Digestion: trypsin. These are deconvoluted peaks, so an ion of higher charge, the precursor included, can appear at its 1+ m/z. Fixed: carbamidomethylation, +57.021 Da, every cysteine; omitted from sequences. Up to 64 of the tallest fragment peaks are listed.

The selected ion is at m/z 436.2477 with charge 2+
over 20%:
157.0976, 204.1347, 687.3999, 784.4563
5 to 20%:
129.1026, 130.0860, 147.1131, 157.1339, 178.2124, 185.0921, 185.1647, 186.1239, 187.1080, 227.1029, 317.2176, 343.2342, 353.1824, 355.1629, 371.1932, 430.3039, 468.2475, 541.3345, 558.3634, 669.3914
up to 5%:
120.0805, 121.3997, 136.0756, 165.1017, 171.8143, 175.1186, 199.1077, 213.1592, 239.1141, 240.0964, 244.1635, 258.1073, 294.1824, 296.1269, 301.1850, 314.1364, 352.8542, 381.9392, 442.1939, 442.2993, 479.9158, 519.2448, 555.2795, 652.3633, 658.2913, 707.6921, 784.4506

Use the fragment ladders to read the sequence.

The uncharged mass of the precursor at m/z 436.2477 (2+) is 870.481 Da.

y series | from C-terminus | start H2O + H+ (19.018):
y1 147.1131: +128.0953 = K
y2 204.1347: +57.0216 = G
y3 317.2176: +113.0829 = L/I
y4 430.3039: +113.0863 = L/I
y5 558.3634: +128.0595 = Q
y6 687.3999: +129.0365 = E
y7 784.4563: +97.0564 = P
Step from the last y ion to MH+: 87.03 = S

b series | from N-terminus | start H+ (1.007):
b2 185.0921: +184.0848 = tentatively P + S, order unknown
b3 314.1364: +129.0443 = E
b4 442.1939: +128.0575 = Q
b5 555.2795: +113.0856 = L/I
MH+ less water exceeds the last b ion by 298.20, corresponding to residues left unassigned

The match is the peptide SPEQLIGK. Its calculated mass is 870.481 Da. The mass differences alone cannot distinguish L from I.

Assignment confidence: firm, 99%
Ion assignments: 784.4563 -> y7 | 687.3999 -> y6 | 204.1347 -> y2 | 157.0976 -> a2 | 317.2176 -> y3 | 355.1629 -> internal PEQ | 129.1026 -> y1-H2O | 558.3634 -> y5 | 147.1131 -> y1 | 669.3914 -> y6-H2O | 187.1080 -> y2-NH3 | 185.0921 -> b2 | 227.1029 -> internal PE | 468.2475 -> internal PEQL | 430.3039 -> y4 | 186.1239 -> y2-H2O | 371.1932 -> internal EQL | 130.0860 -> y1-NH3 | 353.1824 -> internal EQL-H2O | 541.3345 -> y5-NH3 | 314.1364 -> b3 | 258.1073 -> internal EQ | 296.1269 -> b3-H2O | 240.0964 -> internal EQ-H2O | 555.2795 -> b5 | 442.1939 -> b4 | 199.1077 -> internal PE-CO